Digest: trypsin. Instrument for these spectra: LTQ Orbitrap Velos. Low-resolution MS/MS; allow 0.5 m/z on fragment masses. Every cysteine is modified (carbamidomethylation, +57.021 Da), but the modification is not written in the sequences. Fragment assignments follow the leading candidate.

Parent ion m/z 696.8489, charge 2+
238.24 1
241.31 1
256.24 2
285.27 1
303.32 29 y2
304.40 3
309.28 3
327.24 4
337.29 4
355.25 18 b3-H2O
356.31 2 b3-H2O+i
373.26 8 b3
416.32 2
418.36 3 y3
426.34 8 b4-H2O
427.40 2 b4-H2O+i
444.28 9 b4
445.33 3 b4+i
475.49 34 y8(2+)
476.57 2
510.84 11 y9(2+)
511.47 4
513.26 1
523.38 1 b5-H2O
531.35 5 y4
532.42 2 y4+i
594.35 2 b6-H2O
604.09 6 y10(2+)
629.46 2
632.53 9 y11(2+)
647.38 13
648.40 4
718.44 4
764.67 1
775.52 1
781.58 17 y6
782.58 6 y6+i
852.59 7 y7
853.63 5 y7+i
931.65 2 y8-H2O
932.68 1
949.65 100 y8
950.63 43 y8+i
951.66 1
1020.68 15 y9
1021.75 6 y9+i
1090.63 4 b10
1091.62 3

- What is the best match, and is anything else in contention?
  1. EGWAPASYIDKR - 99%